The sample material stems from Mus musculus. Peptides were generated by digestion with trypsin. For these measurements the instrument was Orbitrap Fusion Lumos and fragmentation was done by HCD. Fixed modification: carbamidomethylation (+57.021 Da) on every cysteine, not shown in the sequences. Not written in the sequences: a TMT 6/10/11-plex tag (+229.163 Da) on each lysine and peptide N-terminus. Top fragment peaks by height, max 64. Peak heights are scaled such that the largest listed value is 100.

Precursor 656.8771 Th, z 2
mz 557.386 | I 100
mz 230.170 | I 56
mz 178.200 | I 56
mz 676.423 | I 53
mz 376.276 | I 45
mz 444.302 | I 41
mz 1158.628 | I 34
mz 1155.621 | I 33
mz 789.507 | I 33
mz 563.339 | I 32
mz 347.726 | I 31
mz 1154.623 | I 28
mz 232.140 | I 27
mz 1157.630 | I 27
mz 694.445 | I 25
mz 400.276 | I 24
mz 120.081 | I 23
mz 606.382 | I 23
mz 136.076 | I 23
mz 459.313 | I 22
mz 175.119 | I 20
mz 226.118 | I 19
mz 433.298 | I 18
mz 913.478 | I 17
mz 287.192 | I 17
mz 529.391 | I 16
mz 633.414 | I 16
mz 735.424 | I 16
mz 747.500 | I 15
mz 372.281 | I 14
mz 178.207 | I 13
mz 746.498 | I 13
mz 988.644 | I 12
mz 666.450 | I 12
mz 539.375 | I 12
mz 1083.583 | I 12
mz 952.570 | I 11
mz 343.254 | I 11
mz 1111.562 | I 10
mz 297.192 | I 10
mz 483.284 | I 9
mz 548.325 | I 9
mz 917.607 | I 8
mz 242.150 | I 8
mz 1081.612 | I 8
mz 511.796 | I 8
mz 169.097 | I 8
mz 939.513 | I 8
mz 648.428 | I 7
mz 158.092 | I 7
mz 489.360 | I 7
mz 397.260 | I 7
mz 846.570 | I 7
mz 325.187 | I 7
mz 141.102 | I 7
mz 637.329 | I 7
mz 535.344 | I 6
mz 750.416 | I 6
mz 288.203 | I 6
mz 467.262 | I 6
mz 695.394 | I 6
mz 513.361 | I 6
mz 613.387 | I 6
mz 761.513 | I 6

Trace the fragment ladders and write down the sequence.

The precursor at m/z 656.8771 with charge 2+ has a neutral mass of 1311.740 Da.

y series read C-terminus first; origin at water plus a proton (19.018):
y1 175.119: +156.101 = R
y2 232.140: +57.021 = G
y(n) 637.329: +405.189 = residues left unassigned
y(n) 750.416: +113.087 = L/I
y(n) 913.478: +163.062 = Y
End of the y ladder to MH+: 399.27 = a gap that may be A + V, or G + L/I, after taking off the terminal +229.16 (this step gives no order)

b ions: N-terminus first, starting mass one proton (1.007):
b1 287.192: +286.185 = G with the terminal +229.16
b2 400.276: +113.084 = L/I
b3 563.339: +163.063 = Y
b4 676.423: +113.084 = L/I
b5 789.507: +113.084 = L/I
b6 952.570: +163.063 = Y
b7 1081.612: +129.042 = E
Whole peptide (MH+, less water) minus the last b ion: 213.12 = a gap that may be G + R, or N + V (this step gives no order)

The peptide assignment is GIYLLYEGR, for which the calculated mass is 1311.739 Da. The ladders do not distinguish L from I.

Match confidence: very strong
Ions assigned: [(136.076, "imm. Y"), (158.092, "y1-NH3+"), (175.119, "y1+"), (230.170, "whole tag"), (232.140, "y2+"), (287.192, "b1+"), (372.281, "a2+"), (400.276, "b2+"), (535.344, "a3+"), (563.339, "b3+"), (637.329, "y5+"), (648.428, "a4+"), (676.423, "b4+"), (750.416, "y6+"), (761.513, "a5+"), (789.507, "b5+"), (913.478, "y7+"), (952.570, "b6+"), (1081.612, "b7+")]